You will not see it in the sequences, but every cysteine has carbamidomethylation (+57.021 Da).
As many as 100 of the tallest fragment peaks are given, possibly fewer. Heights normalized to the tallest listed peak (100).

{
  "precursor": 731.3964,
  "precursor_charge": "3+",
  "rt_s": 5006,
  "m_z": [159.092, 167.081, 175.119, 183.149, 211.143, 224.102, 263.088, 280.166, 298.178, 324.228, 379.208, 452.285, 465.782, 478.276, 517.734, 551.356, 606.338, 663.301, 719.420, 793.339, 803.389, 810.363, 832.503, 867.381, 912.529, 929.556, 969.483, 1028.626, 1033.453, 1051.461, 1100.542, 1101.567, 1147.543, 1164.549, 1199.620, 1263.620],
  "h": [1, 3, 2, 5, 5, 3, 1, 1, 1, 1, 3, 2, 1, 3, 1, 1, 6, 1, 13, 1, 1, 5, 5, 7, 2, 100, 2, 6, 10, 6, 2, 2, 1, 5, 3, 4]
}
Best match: KCIM(+15.99)NFGPSLVPLLQVGFR (confidence 99%)
Calculated monoisotopic mass: 2191.1646 Da
Matched intensity: 92%
Cleavages seen: 12 of 18
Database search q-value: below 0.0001
Protein: Glycosyl transferase family 1 domain-containing protein (SMACR_05699, A0A8S8ZNX9)
Precursor neutral mass: 2191.167 Da
Stretches of unproven order: K1-N5, P8-S9, G17-F18
What each peak is:
175.119  y1 +R
379.208  y3 +GF
478.276  y4 +V
606.338  y5 +Q
719.420  y6 +L
832.503  y7 +L
929.556  y8 +P
1028.626  y9 +V
663.301  b5
810.363  b6 +F
867.381  b7 +G
1051.461  b9 +PS
1164.549  b10 +L
1263.620  b11 +V
912.529  y8-NH3
793.339  b6-NH3
803.389  b7-CH4SO
1033.453  b9-H2O
1199.620  b11-CH4SO
183.149  internal PL-CO
211.143  internal PL
280.166  internal PSL-H2O
298.178  internal PSL
324.228  internal PLL
452.285  internal PLLQ
551.356  internal PLLQV

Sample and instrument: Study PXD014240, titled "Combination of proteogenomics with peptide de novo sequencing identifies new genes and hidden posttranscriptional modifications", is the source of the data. Species: Sordaria macrospora. Experimental condition: strain: R19027 (wild type); genotype: wild type; genome: PRJNA391581; material: mycelium; time: 7 days; medium: BMM liquid medium; method: trypsin digestion, pH 8. Enzyme: trypsin.